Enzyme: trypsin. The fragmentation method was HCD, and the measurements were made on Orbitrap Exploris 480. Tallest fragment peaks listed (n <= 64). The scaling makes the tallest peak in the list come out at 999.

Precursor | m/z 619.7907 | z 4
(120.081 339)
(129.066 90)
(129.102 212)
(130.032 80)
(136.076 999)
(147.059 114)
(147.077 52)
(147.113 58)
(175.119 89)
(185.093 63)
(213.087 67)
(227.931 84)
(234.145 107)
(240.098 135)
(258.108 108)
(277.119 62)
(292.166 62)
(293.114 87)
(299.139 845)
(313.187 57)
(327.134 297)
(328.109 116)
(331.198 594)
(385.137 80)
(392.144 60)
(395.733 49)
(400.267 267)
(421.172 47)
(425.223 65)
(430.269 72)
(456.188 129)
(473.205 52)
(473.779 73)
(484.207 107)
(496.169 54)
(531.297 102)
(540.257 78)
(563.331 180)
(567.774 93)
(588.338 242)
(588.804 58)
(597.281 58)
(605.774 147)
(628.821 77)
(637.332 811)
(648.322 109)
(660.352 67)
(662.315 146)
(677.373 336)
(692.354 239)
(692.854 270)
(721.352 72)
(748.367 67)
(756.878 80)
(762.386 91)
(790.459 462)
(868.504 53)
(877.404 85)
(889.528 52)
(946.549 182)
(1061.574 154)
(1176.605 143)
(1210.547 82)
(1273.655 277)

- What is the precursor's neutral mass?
  With 1.00728 as the proton mass, (m/z − 1.00728) × 4 = 2475.134 Da.

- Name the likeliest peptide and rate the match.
  - YKETAQKDDMIFEDC(pam)GTVPSK 0.90

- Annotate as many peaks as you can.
  147.113,y(1)
234.145,y(2)
331.198,y(3)
430.269,y(4)
588.338,y(6)
762.386,y(7)
877.404,y(8)
292.166,b(2)
721.352,b(6)
425.223,b(7)^2
540.257,b(9)^2
1210.547,b(10)
605.774,b(10)^2
662.315,b(11)^2
129.102,y(1)-H2O
313.187,y(3)-H2O
392.144,internal FED
120.081,imm(F)
136.076,imm(Y)

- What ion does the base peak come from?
  m/z 136.076, ion imm(Y), the immonium ion of tyrosine.

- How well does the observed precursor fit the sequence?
  theoretical_mz=619.7897; error=+1.6 ppm.

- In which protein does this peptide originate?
  Sodium/potassium-transporting ATPase subunit beta (GW7_09541, G5CB51, Heterocephalus glaber), residues 112 to 132.

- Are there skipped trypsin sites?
  It contains 2, located after K2 and K7.